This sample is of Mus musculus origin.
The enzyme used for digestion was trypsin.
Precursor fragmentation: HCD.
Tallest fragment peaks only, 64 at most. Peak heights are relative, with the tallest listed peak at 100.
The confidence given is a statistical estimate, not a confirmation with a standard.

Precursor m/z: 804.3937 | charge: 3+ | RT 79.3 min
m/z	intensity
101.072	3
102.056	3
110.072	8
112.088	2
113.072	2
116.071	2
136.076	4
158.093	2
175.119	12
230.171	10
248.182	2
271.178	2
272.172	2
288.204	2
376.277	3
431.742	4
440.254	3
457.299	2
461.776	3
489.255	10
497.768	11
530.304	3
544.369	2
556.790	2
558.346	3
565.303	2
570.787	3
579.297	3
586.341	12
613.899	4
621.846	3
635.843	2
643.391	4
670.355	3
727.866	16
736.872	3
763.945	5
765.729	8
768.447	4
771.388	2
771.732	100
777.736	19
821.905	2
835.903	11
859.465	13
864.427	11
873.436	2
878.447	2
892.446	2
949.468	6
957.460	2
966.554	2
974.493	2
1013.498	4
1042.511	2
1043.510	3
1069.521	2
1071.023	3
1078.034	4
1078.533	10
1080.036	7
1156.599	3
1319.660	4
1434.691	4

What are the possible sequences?
[+229.1629]-GLGEHRDYLS[+79.9663]DSELNQLR, 0.99

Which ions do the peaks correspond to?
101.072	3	immonium Q
102.056	3	immonium E
110.072	8	immonium H
112.088	2	immonium R-NH3
113.072	2	unknown
116.071	2	unknown
136.076	4	immonium Y
158.093	2	y1-NH3
175.119	12	y1
230.171	10	tag ion
248.182	2	unknown
271.178	2	y2-NH3
272.172	2	unknown
288.204	2	y2
376.277	3	unknown
431.742	4	b6-NH3²⁺
440.254	3	b6²⁺
457.299	2	b3
461.776	3	unknown
489.255	10	b7-NH3²⁺
497.768	11	b7²⁺
530.304	3	y4
544.369	2	unknown
556.790	2	unknown
558.346	3	a4
565.303	2	unknown
570.787	3	b8-NH3²⁺
579.297	3	b8²⁺
586.341	12	b4
613.899	4	unknown
621.846	3	unknown
635.843	2	b9²⁺
643.391	4	y5
670.355	3	b10-H3PO4²⁺
727.866	16	b11-H3PO4²⁺
736.872	3	unknown
763.945	5	unknown
765.729	8	unknown
768.447	4	unknown
771.388	2	b12-H3PO4²⁺
771.732	100	precursor-H3PO4³⁺
777.736	19	unknown
821.905	2	unknown
835.903	11	b13-H3PO4²⁺
859.465	13	y7
864.427	11	y14-H3PO4²⁺
873.436	2	unknown
878.447	2	unknown
892.446	2	b14-H3PO4²⁺
949.468	6	b15-H3PO4²⁺
957.460	2	y8-NH3
966.554	2	unknown
974.493	2	y8
1013.498	4	b16-H3PO4²⁺
1042.511	2	unknown
1043.510	3	y9-H3PO4
1069.521	2	unknown
1071.023	3	unknown
1078.034	4	unknown
1078.533	10	unknown
1080.036	7	unknown
1156.599	3	y10-H3PO4
1319.660	4	y11-H3PO4
1434.691	4	y12-H3PO4

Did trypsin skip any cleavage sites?
1 missed: after R6.

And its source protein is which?
Protein bassoon (Bsn, O88737), residues 3013 to 3030.

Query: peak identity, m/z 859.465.
The ion at m/z 859.465 is y7, corresponding to the last 7 residues (SELNQLR), charge 1+.